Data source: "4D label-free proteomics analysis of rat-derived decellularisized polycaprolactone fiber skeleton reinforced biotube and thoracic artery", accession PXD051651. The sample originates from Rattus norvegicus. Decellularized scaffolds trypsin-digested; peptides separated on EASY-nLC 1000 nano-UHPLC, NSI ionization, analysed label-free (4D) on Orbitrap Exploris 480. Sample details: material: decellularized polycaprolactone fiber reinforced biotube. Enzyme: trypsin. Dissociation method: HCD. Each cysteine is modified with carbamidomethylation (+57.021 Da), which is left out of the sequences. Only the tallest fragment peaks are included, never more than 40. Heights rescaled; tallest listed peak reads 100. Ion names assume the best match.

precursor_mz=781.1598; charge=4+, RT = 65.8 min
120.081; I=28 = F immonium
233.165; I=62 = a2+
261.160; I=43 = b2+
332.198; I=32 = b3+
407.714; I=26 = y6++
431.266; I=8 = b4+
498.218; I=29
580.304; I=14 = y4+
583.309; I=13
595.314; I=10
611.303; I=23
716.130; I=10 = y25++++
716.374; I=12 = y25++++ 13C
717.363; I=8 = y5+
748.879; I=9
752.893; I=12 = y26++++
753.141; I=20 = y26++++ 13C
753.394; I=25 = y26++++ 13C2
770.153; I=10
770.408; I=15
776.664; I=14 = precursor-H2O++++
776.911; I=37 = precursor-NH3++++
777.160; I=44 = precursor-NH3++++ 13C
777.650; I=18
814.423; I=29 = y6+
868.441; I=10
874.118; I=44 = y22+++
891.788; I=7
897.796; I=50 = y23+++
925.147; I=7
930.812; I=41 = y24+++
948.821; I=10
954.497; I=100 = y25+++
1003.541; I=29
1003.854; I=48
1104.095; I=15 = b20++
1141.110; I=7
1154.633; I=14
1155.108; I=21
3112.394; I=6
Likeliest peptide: LFAVAPNRNLNEQGLRDIANTPHELYR, 90%
PTMs: none; From protein: Collagen alpha-2(VI) chain (Col6a2, A6JKC0); Position in protein: 195-221; Stretches of unproven order: P6-N20, E24-R27